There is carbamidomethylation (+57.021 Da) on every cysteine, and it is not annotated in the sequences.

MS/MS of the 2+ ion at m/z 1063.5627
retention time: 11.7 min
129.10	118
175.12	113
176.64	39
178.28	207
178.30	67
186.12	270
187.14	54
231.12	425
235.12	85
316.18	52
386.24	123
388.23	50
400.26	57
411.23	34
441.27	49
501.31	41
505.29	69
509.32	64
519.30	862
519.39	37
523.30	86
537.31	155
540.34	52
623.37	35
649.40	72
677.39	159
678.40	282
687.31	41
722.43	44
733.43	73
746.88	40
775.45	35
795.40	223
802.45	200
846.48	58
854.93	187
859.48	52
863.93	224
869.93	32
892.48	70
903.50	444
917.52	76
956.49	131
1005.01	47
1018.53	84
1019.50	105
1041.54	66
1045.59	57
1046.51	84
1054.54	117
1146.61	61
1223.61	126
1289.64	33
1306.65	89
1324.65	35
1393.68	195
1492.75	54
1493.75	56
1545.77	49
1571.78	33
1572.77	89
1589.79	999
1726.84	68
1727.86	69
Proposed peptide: TLGKHPVSCKDTPGFIVNR
Posterior probability: 99%
Modifications: only the fixed ones
Chemical formula: C93H152N28O27S
Monoisotopic mass: 2125.1102 Da
Precursor mass error: +0.3 ppm
Intensity explained: 66%
Backbone bonds with an ion: 13 of 18
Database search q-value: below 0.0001
Protein match: Hydroxyacyl-coenzyme A dehydrogenase, mitochondrial (Hadh, Q61425)
Position in protein: 203-221
Neutral mass: 2125.111 Da
Residues whose order the peaks leave open: T1-L2, G3-K4, P13-F15, V17-N18
Marked peaks:
175.12  y1
186.12  int. GK
187.14  a2
235.12  int. HP
388.23  y3
400.26  b4
501.31  y4
509.32  a5
519.30  b5-H2O
537.31  b5
687.31  int. PVSCKD
733.43  b7
746.88  y13 2+
795.40  y14 2+
802.45  y7
854.93  y15-H2O 2+
863.93  y15 2+
869.93  b16 2+
903.50  y8
956.49  y17 2+
1018.53  y9
1054.54  precursor-H2O 2+
1146.61  y10
1223.61  b11
1289.64  y11-NH3
1306.65  y11
1324.65  b12
1393.68  y12
1492.75  y13
1493.75  y13 13C
1571.78  y14-H2O
1572.77  y14-NH3
1589.79  y14
1726.84  y15

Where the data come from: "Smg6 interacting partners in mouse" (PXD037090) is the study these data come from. Material from Mus musculus was analysed. The sample: material: chromatoid body from testis; genotype: Smg6 germ-cell conditional knockout (Ngn3-Cre); extract: DDX4 immunoprecipitation (chromatoid body isolation). Digestion enzyme: trypsin. Instrument and fragmentation method: LTQ Orbitrap Elite, HCD.